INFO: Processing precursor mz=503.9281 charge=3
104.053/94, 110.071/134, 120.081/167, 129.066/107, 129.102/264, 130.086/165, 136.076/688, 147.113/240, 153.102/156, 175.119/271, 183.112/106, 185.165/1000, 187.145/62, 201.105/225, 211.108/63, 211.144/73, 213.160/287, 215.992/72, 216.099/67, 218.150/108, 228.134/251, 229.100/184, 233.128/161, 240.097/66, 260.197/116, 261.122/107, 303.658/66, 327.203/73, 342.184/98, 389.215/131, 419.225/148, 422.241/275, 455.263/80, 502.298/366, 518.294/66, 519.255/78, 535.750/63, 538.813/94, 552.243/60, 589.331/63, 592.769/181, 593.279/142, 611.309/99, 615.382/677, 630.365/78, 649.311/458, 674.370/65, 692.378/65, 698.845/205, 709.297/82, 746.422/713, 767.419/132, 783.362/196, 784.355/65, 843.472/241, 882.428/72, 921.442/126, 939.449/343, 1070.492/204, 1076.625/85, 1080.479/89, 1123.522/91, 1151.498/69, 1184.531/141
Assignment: IVLNMGVGDAVSNAK plus a sodium ion in place of a proton (+21.982 Da), site not determined (0.90)
Source protein: Large ribosomal subunit protein uL5 (rplE, Q8DS25)
Taxon: Streptococcus mutans
Neutral mass: 1508.762 Da
Peak labels: y1+ at 147.113, y2+ at 218.150, y4+ at 419.225, y5+ at 518.294, y6+ at 589.331, y8+ at 783.362, y9+ at 882.428, y10+ at 939.449, y11+ at 1070.492, y11++ at 535.750, y12+ at 1184.531, y12++ at 592.769, y13++ at 649.311, y14++ at 698.845, b2+ at 213.160, b9+ at 921.442, y1-H2O+ at 129.102, y1-NH3+ at 130.086, b8-NH3+ at 767.419, a2+ at 185.165, VLN internal at 327.203, immonium M at 104.053

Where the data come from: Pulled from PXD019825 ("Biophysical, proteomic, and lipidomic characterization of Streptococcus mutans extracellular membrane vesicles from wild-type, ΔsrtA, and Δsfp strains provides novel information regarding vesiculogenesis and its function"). The material is from Streptococcus mutans serotype C. Experimental condition: material: cytoplasmic membrane; medium: Terleckyj defined medium; genotype: wild type. Proteolysis was carried out with trypsin. Spectra from Q Exactive HF.